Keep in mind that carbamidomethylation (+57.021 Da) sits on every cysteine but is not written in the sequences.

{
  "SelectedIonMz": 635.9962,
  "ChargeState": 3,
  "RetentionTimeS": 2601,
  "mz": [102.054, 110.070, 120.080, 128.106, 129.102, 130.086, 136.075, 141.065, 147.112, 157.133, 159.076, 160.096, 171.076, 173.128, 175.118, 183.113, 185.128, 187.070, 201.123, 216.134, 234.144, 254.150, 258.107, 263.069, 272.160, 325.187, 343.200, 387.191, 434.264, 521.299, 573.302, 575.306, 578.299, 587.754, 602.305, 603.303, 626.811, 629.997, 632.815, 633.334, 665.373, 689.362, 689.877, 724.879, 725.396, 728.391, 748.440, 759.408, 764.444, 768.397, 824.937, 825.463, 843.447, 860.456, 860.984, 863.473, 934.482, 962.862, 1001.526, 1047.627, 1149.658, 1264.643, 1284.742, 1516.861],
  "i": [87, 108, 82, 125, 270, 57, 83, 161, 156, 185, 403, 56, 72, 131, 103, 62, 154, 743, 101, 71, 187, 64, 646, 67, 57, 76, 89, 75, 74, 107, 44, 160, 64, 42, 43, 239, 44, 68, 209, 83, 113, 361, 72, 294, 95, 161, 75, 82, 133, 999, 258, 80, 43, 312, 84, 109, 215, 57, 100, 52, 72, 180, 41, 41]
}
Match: GEALSALDSKANN[Deamidated]LSSLSK [50%] / GEALSALDSKAN[Deamidated]NLSSLSK [45%]
Too few site-determining ions to place the modification firmly.
Protein match: Vesicle-trafficking protein SEC22b (SEC22B, O75396)
Measured neutral mass: 1904.967 Da
Assigned peaks (top candidate):
ion	m/z
imm. E	102.054
y1-H2O	129.102
y1-NH3	130.086
y1	147.112
internal-AL-CO	157.133
a2	159.076
internal-LS-CO	173.128
internal-LS-H2O	183.113
internal-AL	185.128
b2	187.070
internal-LS	201.123
y2-H2O	216.134
y2	234.144
internal-ALS-H2O	254.150
b3	258.107
internal-ALS	272.160
y4	434.264
y11²⁺	575.306
precursor-H2O³⁺	629.997
y12²⁺	632.815
y13²⁺	689.362
y14²⁺	724.879
y15²⁺	768.397
y16²⁺	824.937
y17²⁺	860.456
y9	934.482
y12	1264.643

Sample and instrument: The sample is from Homo sapiens. Enzymatic digestion was performed using trypsin. Acquired with HCD fragmentation.